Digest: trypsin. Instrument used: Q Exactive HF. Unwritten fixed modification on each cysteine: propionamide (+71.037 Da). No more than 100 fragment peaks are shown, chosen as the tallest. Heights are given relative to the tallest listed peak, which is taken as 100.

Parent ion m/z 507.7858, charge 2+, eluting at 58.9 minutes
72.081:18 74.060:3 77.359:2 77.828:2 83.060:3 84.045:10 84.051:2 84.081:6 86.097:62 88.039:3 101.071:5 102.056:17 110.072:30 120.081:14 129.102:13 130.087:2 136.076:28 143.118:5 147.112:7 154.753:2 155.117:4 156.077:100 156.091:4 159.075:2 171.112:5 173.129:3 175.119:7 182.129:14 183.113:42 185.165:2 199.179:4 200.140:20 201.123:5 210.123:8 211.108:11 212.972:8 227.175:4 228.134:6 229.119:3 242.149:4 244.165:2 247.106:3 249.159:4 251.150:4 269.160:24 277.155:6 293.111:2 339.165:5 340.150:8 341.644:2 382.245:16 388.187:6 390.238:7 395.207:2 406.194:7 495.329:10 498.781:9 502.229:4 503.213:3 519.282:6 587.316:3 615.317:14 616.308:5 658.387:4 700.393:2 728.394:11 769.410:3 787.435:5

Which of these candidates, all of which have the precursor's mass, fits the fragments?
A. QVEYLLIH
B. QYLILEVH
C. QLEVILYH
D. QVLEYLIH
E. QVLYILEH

Answer A: QVEYLLIH. b and y ion matches: 7 for A, 1 for B, 2 for C, 5 for D and 3 for E.

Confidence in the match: confident
Annotation: 72.08 [Imm-V] | 84.05 [Imm-E-H2O] | 86.10 [Imm-L/I] | 101.07 [a1] | 102.06 [Imm-E] | 110.07 [Imm-H] | 136.08 [Imm-Y] | 156.08 [y1] | 199.18 [int(LL-CO)] | 200.14 [a2] | 201.12 [int(VE-CO)] | 210.12 [b2-H2O] | 211.11 [b2-NH3] | 227.18 [int(LL)] | 228.13 [b2] | 229.12 [int(VE)] | 249.16 [int(YL-CO)] | 251.15 [y2-H2O] | 269.16 [y2] | 277.16 [int(YL)] | 293.11 [int(EY)] | 339.17 [b3-H2O] | 340.15 [b3-NH3] | 382.25 [y3] | 388.19 [int(EYL-H2O)] | 390.24 [int(YLL)] | 406.19 [int(EYL)] | 495.33 [y4] | 498.78 [parent-H2O++] | 502.23 [b4-H2O] | 503.21 [b4-NH3] | 519.28 [int(EYLL)] | 615.32 [b5-H2O] | 658.39 [y5] | 728.39 [b6-H2O] | 787.44 [y6]